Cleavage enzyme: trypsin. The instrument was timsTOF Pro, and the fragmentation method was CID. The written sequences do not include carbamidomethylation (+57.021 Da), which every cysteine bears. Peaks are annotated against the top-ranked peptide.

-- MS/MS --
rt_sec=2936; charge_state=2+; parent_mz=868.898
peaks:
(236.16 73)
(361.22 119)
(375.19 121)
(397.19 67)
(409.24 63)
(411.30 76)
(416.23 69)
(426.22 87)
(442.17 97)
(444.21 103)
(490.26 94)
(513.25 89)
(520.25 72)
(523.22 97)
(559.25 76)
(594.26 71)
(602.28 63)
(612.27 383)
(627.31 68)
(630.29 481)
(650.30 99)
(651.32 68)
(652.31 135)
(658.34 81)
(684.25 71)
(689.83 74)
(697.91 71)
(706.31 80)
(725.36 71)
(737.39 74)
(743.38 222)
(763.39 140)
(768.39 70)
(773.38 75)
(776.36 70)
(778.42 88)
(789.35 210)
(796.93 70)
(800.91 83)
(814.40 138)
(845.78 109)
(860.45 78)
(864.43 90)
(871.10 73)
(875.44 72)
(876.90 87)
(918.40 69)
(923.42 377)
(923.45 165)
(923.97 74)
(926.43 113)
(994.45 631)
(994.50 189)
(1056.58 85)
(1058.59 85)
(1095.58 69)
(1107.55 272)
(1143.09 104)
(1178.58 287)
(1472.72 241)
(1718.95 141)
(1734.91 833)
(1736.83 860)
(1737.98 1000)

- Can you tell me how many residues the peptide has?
  Peptide length = 16 residues.

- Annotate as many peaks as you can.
  y8 = 994.45, b7 = 630.29, b7-H2O = 612.27, y7 = 923.42, y10 = 1178.58, y9 = 1107.55, b8 = 743.38, y6 = 763.39, b9 = 814.40, y3 = 361.22, b5 = 444.21, y5 = 650.30, y4 = 490.26, b6 = 559.25, b8-H2O = 725.36, a7 = 602.28

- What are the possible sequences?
  GLSDADALACLCESVR (99%)

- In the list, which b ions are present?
  b5, b6, b7, b8 and b9.

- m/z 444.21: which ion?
  The ion at m/z 444.21 is b5, corresponding to the first 5 residues (GLSDA), charge 1+.

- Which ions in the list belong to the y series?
  y3, y4, y5, y6, y7, y8, y9 and y10.

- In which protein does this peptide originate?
  Bifunctional inhibitor/lipid-transfer protein/seed storage 2S albumin superfamily protein (At4g22505, F4JLV7), residues 487 to 502; the same sequence is also encoded elsewhere (other genes: 2).